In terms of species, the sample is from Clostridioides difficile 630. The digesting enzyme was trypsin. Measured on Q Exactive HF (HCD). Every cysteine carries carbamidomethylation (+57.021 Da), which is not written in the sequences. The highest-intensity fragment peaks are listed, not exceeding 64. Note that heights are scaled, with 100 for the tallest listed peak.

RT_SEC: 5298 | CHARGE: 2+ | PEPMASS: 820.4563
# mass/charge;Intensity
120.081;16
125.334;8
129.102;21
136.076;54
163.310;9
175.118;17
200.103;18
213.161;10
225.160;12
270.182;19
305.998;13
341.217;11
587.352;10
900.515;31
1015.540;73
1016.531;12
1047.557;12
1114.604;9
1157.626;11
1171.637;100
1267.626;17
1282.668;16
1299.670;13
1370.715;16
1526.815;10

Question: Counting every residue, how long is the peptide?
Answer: 16 residues.

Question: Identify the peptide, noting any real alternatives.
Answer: IGVAQGVDAEIIEGLR
How sure: confident
Competing matches: -

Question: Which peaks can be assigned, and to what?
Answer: [(175.118, "y1"), (587.352, "y5"), (900.515, "y8"), (1015.540, "y9"), (1114.604, "y10"), (1171.637, "y11"), (1299.670, "y12"), (1370.715, "y13"), (1526.815, "y15"), (270.182, "b3"), (341.217, "b4"), (1282.668, "y12-NH3"), (200.103, "int(AQ)")]

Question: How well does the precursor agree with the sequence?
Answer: Calculated m/z: 820.4543; error: +2.4 ppm.

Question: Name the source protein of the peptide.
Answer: Rubrerythrin (CD630_15240, Q18C45), residues 47 to 62.

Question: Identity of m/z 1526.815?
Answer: The peak at m/z 1526.815 is y15: the last 15 residues (GVAQGVDAEIIEGLR), charge 1+.

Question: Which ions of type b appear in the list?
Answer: b3 and b4.